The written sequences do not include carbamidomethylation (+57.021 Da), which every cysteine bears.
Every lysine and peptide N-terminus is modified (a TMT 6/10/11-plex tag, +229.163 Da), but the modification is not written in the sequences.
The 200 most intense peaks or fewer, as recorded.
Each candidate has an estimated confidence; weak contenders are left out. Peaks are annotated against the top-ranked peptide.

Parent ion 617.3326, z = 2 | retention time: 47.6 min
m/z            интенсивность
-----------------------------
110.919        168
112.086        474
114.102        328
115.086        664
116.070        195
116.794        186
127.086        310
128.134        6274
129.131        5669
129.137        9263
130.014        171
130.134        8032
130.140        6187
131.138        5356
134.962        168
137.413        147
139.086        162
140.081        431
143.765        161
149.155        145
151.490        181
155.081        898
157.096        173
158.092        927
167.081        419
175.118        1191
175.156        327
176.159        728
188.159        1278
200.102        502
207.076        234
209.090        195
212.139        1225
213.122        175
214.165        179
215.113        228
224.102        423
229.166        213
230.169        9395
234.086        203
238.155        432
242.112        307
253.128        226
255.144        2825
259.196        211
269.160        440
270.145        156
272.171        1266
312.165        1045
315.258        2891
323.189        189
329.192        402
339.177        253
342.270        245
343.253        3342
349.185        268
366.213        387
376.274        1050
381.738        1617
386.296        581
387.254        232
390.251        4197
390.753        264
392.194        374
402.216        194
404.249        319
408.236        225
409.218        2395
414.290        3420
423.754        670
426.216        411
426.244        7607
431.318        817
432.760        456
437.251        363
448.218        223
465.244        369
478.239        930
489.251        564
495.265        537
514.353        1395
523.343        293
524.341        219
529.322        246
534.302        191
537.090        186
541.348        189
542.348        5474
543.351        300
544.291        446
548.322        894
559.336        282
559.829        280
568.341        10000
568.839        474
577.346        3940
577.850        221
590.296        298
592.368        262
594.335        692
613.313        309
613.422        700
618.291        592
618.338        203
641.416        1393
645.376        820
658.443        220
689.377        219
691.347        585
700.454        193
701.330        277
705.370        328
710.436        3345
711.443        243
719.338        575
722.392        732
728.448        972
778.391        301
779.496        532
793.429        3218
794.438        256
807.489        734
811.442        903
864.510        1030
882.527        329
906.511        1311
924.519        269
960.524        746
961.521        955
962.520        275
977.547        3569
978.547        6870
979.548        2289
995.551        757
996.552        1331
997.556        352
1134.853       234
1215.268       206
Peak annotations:
  175.118 y1 +R
  272.171 y2 +P
  329.192 y3 +G
  426.244 y4 +P
  343.253 b1 +I
  414.290 b2 +A
  542.348 b3 +Q
  641.416 b4 +V
  158.092 y1-NH3
  255.144 y2-NH3
  312.165 y3-NH3
  408.236 y4-H2O
  409.218 y4-NH3
  495.265 y5-H3PO4
  594.335 y6-H3PO4
  722.392 y7-H3PO4
  793.429 y8-H3PO4
  710.436 b5-H3PO4
  807.489 b6-H3PO4
  864.510 b7-H3PO4
  315.258 a1
  386.296 a2
  514.353 a3
  613.422 a4
  568.341 parent-H3PO4²⁺
  127.086 internal PG-CO
  155.081 internal PG
  200.102 internal AQ
  112.086 immonium R-NH3
  230.169 intact tag
  128.134 reporter
  129.131 reporter
  129.137 reporter
  130.134 reporter
  130.140 reporter
  131.138 reporter
  543.351 b3 M+1
  568.839 parent-H3PO4²⁺ M+1
  711.443 b5-H3PO4 M+1
  794.438 y8-H3PO4 M+1
Proposed sequence: IAQVS[Phospho]PGPR (prob. 99%)
Molecular formula: C48[13C]4H90N14[15N]O17P; Precursor mass error: +2.0 ppm; Matched intensity: 65%; Bonds covered: 8 of 8; Protein: Inner centromere protein (INCENP, Q9NQS7); Protein positions: 259-267; Protein's organism: Homo sapiens; Neutral mass: 1232.651 Da; Order not shown by the fragments: none

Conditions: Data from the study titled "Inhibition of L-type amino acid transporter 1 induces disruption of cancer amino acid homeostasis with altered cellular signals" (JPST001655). Species: Homo sapiens. Proteolysis was carried out with trypsin. Acquisition was done on Q Exactive.